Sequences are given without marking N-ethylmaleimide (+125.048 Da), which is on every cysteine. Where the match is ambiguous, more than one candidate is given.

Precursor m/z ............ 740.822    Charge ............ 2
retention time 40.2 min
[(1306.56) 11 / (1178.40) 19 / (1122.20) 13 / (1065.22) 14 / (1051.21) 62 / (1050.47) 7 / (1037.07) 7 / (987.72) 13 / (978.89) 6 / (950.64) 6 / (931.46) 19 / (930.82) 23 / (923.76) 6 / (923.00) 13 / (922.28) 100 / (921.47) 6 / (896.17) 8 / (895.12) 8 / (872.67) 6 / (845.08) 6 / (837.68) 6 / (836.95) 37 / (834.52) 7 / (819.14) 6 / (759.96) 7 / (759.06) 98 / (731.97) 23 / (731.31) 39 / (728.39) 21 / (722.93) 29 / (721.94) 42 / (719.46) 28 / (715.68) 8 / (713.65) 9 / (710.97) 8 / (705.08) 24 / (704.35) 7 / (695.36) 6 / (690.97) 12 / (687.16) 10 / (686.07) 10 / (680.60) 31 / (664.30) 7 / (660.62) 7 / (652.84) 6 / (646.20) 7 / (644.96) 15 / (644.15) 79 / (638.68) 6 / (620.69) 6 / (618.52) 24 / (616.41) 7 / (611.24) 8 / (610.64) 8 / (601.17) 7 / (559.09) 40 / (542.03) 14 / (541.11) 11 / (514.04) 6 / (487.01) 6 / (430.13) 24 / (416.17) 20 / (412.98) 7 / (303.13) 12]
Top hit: DENAEYDPMLQR
Confidence: 99%
Calculated mass: 1479.6300 Da; Neutral mass: 1479.629 Da; Stretches of unproven order: D1-E2, P8-M9
Peak annotations: 922.28 is y7 | 759.06 is y6 | 644.15 is y5 | 1051.21 is y8 | 721.94 is b6 | 559.09 is b5 | 836.95 is b7 | 430.13 is b4 | 705.08 is b6-NH3 | 618.52 is y10^2+ | 731.97 is p-H2O^2+ | 416.17 is y3 | 1178.40 is b10 | 644.96 is y5 isotope | 542.03 is b5-NH3 | 1065.22 is b9 | 1122.20 is y9 | 303.13 is y2 | 541.11 is b5-H2O | 1306.56 is b11 | 412.98 is b4-NH3 | 759.96 is y6 isotope | 819.14 is b7-H2O

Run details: Digest: trypsin. Fragmentation: CID; instrument: Orbitrap Fusion Lumos. The fragment scans are low resolution (about ±0.5 m/z).